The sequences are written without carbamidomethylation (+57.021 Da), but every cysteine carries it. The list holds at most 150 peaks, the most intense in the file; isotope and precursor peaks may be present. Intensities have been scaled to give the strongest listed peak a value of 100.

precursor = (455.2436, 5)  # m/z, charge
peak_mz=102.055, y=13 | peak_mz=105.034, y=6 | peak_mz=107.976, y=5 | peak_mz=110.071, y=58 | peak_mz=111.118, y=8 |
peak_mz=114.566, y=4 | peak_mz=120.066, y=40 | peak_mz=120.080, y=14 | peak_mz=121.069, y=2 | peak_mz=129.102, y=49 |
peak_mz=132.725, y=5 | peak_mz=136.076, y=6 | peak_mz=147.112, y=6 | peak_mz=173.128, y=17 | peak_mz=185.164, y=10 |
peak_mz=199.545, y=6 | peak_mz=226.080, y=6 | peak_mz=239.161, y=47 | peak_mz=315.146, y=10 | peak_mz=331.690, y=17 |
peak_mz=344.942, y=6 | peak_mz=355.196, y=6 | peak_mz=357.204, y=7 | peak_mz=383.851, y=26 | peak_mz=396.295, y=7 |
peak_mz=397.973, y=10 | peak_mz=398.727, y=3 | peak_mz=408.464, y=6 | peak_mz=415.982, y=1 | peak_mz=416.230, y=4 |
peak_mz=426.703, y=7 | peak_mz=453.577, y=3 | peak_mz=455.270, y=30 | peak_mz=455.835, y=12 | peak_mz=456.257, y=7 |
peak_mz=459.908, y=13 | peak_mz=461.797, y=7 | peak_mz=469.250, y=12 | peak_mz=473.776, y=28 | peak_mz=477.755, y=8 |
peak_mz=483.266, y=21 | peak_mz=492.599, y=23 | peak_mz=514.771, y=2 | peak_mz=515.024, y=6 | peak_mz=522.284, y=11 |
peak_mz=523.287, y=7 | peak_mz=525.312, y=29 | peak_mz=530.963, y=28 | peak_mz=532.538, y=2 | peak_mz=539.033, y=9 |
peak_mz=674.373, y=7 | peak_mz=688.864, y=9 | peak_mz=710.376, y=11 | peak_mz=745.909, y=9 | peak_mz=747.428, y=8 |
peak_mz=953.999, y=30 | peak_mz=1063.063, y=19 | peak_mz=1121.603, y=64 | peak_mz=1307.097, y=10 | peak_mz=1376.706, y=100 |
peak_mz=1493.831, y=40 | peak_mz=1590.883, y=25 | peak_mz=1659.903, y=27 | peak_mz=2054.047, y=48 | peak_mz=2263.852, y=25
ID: RAPSIHGGSGGRGVSVSSTRFVT (fairly high)
Mods: none | Theoretical neutral mass: 2271.1832 Da | Error: -0.7 ppm | Matched intensity: 42% | Bonds covered: 8 of 22 | Taxon: Mus musculus
What each peak is: 120.066 = y1 | 710.376 = y6 | 525.312 = b5 | 331.690 = b6^2 | 1376.706 = b15 | 688.864 = b15^2 | 492.599 = b16^3 | 953.999 = b20^2 | 2054.047 = b21 | 102.055 = y1-18 | 1121.603 = y11-18 | 110.071 = H immonium | 120.080 = F immonium | 121.069 = y1 isotope

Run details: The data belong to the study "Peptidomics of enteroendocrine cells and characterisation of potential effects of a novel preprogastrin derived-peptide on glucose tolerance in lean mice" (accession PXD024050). The sample is from Mus musculus. Undigested sample; no protease applied. Data acquired on Q Exactive.